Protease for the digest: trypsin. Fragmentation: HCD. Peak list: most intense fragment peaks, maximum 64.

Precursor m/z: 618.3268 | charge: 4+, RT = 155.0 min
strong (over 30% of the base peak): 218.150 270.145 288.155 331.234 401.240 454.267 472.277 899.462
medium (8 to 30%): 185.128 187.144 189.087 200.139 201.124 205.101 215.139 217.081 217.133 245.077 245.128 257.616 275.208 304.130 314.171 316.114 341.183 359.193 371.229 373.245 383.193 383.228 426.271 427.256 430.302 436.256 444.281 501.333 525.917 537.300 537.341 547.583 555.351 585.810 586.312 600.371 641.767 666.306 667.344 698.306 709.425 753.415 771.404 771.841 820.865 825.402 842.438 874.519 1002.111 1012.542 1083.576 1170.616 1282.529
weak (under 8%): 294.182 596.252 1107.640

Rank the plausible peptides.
{"AIKLEPGLDEAYSALGAAYFDKK": 0.99}

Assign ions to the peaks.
{"y2": 275.208, "y4": 537.300, "y6": 771.404, "y7": 842.438, "y8": 899.462, "y9": 1012.542, "y10": 1083.576, "y11": 1170.616, "y11^2": 585.810, "y12^2": 667.344, "b2": 185.128, "b5": 555.351, "b7": 709.425, "b5-18": 537.341, "internal-DEA": 316.114, "internal-KLE": 371.229, "internal-PGLD": 383.193, "y11^2 M+1": 586.312}

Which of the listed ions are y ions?
y2, y4, y6, y7, y8, y9, y10, y11 and y12.

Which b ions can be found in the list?
b2, b5 and b7.